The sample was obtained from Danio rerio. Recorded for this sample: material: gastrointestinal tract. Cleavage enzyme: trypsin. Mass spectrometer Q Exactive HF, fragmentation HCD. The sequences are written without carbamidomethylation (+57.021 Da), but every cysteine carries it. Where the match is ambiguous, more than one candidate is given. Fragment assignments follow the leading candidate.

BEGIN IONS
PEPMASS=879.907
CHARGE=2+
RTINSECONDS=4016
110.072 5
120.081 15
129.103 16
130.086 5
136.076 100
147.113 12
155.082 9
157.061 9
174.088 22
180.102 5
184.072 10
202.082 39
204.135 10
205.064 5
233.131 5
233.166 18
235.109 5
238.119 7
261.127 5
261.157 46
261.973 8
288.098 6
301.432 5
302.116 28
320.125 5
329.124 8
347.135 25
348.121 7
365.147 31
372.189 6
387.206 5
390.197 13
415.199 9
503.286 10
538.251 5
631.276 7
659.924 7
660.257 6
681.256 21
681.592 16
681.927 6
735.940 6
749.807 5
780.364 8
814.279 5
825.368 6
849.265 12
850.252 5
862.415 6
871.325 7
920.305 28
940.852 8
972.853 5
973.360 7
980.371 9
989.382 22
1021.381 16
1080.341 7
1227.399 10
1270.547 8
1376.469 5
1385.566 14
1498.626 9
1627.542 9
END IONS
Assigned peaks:
147.113: y1
538.251: y4
825.368: y7
1270.547: y12
1385.566: y13
1498.626: y14
261.157: b2
129.103: y1-18
130.086: y1-17
233.166: a2
120.081: imm(F)
Rank 1: FLIDGSDSVSAEDFEK (0.90)
Elemental formula: C77H115N17O30 | Matched intensity: 19% | Bond coverage: 6 of 15 | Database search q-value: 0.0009 | Protein: Collagen alpha-6(VI) chain isoform X1 (LOC100535278, A0AC58H351) | Order not fixed by the main ion series: F1-L2, G5-V9, S10-E12, D13-E15